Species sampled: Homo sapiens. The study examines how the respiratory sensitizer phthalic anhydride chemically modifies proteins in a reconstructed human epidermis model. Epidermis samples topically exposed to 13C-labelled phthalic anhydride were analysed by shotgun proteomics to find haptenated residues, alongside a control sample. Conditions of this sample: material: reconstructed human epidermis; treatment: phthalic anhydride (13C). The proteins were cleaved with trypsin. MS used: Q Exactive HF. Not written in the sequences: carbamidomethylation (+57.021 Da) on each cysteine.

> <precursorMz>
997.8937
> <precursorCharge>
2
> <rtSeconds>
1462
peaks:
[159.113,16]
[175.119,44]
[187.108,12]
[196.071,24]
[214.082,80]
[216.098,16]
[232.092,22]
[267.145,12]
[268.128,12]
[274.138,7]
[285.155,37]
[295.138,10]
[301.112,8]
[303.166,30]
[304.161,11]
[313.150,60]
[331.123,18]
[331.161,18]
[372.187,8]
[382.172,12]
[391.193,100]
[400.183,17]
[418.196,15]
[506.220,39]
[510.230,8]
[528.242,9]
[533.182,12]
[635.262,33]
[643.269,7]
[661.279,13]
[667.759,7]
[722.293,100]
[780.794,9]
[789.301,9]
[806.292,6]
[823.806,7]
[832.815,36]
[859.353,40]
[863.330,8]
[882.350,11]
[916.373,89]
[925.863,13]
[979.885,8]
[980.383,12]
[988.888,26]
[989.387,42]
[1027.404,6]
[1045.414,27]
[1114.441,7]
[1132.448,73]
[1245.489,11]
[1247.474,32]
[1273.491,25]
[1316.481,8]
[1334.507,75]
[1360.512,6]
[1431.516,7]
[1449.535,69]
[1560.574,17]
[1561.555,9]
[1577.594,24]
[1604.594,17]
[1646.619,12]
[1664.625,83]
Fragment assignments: [(175.119, "y(1) +R"), (304.161, "y(2) +E"), (391.193, "y(3) +S"), (506.220, "y(4) +D"), (635.262, "y(5) +E"), (722.293, "y(6) +S"), (859.353, "y(7) +H"), (916.373, "y(8) +G"), (1045.414, "y(9) +E"), (1132.448, "y(10) +S"), (1247.474, "y(11) +D"), (1334.507, "y(12) +S"), (667.759, "y(12)++"), (1449.535, "y(13) +D"), (1577.594, "y(14) +Q"), (789.301, "y(14)++"), (1664.625, "y(15) +S"), (832.815, "y(15)++"), (882.350, "y(16)++ +V"), (925.863, "y(17)++ +S"), (232.092, "b(3) +GSS"), (331.161, "b(4) +V"), (418.196, "b(5) +S"), (661.279, "b(7) +QD"), (863.330, "b(9) +SD"), (1273.491, "b(13)"), (1360.512, "b(14) +S"), (1604.594, "b(16) +ED"), (1027.404, "y(9)-H2O"), (1114.441, "y(10)-H2O"), (1431.516, "y(13)-H2O"), (1560.574, "y(14)-NH3"), (780.794, "y(14)-NH3++"), (1646.619, "y(15)-H2O"), (823.806, "y(15)-H2O++"), (214.082, "b(3)-H2O"), (313.150, "b(4)-H2O"), (400.183, "b(5)-H2O"), (528.242, "b(6)-H2O"), (643.269, "b(7)-H2O"), (303.166, "a(4)"), (1245.489, "a(13)"), (988.888, "prec-H2O++"), (989.387, "prec-NH3++"), (159.113, "internal-SV-CO"), (187.108, "internal-SV"), (216.098, "internal-SQ"), (274.138, "internal-SSV"), (331.123, "internal-SQD")]
Peptide call: GSSVSQDSDSEGHSEDSER, high, 99%
Modified residues: none | Formula: C74H115N25O40 | Calculated monoisotopic mass: 1993.7733 Da | Precursor mass error: -0.2 ppm | Precursor neutral mass: 1993.773 Da | Stretches of unproven order: G1-S2